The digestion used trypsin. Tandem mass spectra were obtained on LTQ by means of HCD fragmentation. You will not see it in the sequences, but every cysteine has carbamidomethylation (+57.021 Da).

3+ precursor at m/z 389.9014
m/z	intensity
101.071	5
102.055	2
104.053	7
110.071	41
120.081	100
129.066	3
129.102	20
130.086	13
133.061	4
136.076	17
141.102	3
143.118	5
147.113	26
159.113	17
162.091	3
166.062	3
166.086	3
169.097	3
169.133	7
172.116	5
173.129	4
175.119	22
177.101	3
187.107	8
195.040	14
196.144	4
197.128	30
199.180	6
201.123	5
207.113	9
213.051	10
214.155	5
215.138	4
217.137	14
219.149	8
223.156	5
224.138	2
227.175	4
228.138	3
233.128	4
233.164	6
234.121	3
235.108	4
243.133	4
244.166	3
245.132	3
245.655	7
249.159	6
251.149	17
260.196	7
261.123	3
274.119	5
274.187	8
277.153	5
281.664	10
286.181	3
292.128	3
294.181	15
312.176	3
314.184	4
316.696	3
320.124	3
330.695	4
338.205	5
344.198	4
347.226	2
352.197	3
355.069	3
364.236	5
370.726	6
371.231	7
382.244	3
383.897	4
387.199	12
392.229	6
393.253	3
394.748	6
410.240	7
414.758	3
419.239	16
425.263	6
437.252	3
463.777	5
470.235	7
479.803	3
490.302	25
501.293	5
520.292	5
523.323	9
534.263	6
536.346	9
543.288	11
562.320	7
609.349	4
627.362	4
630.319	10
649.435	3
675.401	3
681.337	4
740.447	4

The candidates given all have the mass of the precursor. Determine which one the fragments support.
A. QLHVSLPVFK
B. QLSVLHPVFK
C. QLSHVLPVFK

Answer: B
Ion types: b and y; matched: 7 for A, 11 for B and 7 for C.

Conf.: almost certain, 99%
Peak annotations: 120.081 is imm. F, 110.071 is imm. H, 197.128 is y3²⁺, 147.113 is y1, 490.302 is y4, 129.102 is y1-H2O, 159.113 is int. SV-CO, 251.149 is int. LH, 294.181 is y2, 130.086 is y1-NH3, 523.323 is b5-H2O, 187.107 is int. SV, 410.240 is b4-H2O, 245.655 is y4²⁺, 370.726 is y6²⁺, 223.156 is int. LH-CO, 101.071 is a1, 463.777 is y8²⁺, 277.153 is y2-NH3, 201.123 is int. LS, 214.155 is a2, 314.184 is y5²⁺, 627.362 is y5, 740.447 is y6, 383.897 is p-H2O³⁺, 330.695 is b6-H2O²⁺, 173.129 is int. LS-CO, 344.198 is int. PVF, 437.252 is int. SVLH, 393.253 is y3, 169.097 is int. SV-H2O, 224.138 is b2-H2O